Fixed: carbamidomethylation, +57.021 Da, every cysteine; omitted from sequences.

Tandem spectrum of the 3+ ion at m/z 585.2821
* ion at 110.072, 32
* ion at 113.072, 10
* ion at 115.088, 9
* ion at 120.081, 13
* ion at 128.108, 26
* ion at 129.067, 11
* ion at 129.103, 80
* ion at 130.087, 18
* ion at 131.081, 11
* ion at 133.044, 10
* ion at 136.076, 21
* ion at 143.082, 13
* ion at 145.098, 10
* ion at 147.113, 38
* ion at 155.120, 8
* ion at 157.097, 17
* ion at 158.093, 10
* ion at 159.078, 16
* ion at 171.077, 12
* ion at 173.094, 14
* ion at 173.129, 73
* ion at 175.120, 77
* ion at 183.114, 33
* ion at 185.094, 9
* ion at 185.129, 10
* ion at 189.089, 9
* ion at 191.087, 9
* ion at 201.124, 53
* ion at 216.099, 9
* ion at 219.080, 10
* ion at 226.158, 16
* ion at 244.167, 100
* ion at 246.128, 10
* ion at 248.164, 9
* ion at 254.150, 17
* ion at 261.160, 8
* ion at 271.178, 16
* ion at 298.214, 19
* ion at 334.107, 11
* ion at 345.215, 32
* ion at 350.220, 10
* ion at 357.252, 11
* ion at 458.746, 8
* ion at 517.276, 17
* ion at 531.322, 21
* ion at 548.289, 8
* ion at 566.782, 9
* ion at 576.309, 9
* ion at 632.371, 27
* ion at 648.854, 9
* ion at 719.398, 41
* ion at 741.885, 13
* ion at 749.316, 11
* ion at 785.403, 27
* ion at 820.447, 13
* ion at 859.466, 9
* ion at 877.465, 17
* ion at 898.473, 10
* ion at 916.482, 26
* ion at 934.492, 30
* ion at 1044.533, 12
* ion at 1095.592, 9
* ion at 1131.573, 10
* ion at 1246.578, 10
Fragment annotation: {"y2": 244.17, "y1-H2O": 129.10, "a2": 173.13, "b2": 201.12, "y7": 719.40, "y1": 147.11, "b2-H2O": 183.11, "y3": 345.22, "y10": 934.49, "y10-H2O": 916.48, "y1-NH3": 130.09, "y9": 877.47, "b3-H2O": 254.15, "y2-H2O": 226.16, "int AS": 159.08, "int TA": 173.09, "y8": 820.45, "y12-H2O": 1044.53, "int TS-H2O": 171.08, "b8": 749.32, "int GA": 129.07, "int SMD": 334.11, "int AS-CO": 131.08, "int TA-CO": 145.10, "int SM": 219.08, "y13-H2O": 1131.57, "int SGA": 216.10, "y13-NH3++": 566.78, "int SM-CO": 191.09, "int TS": 189.09, "y10-H2O++": 458.75}
Suggested sequence: VTASMDSGAGGTSTSVTPK [confident, 99%]
Modifications: none; Chemical formula: C70H120N20O30S; Intensity explained: 59%; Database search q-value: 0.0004; Precursor neutral mass: 1752.824 Da; Residues whose order the peaks leave open: V1-T2, A3-G8, S13-V16

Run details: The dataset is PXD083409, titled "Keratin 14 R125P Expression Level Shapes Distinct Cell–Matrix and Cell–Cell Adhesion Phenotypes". The sample originates from Homo sapiens. Sample conditions: material: integrin adhesion complexes from keratinocytes; time: 72 h culture; extract: DTBP-crosslinked integrin adhesion complex isolation, in-gel trypsin digestion. Protease for the digest: trypsin. MS/MS acquired on Q Exactive HF.